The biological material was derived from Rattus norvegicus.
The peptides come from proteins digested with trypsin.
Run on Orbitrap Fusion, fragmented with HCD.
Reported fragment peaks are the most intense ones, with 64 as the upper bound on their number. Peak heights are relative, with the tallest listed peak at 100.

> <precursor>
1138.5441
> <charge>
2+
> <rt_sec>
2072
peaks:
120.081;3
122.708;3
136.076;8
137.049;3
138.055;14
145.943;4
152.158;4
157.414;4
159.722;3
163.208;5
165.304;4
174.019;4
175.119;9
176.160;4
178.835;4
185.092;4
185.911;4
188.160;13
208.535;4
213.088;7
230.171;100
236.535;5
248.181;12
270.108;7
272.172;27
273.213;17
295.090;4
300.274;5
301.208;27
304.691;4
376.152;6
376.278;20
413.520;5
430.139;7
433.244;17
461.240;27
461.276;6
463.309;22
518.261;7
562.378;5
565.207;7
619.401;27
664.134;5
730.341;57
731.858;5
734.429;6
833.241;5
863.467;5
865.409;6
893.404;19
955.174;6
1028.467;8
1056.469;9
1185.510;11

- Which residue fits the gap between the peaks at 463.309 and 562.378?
  The observed gap, 99.069, agrees with the residue mass of valine (V), 99.068.

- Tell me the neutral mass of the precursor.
  Applying (m/z − 1.00728) × 2 yields 2275.074 Da.

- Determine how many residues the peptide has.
  Residues: 16.

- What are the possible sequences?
    [TMT6plex]-AC[Carbamidomethyl]GPDYYEVEEDGVSK[TMT6plex], firm

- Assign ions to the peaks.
  m/z 376.278: y1
m/z 463.309: y2
m/z 562.378: y3
m/z 619.401: y4
m/z 734.429: y5
m/z 863.467: y6
m/z 301.208: b1
m/z 461.240: b2
m/z 518.261: b3
m/z 730.341: b5
m/z 893.404: b6
m/z 1056.469: b7
m/z 1185.510: b8
m/z 273.213: a1
m/z 433.244: a2
m/z 865.409: a6
m/z 1028.467: a7
m/z 185.092: int. PD-28
m/z 213.088: int. PD
m/z 270.108: int. GPD
m/z 376.152: int. PDY
m/z 430.139: int. C[Carbamidomethyl]GPD
m/z 136.076: imm(Y)
m/z 230.171: tag ion

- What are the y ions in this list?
  y1, y2, y3, y4, y5 and y6.

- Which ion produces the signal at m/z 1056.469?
  The ion b7 gives the peak at m/z 1056.469; it corresponds to the first 7 residues (ACGPDYY), charge 1+.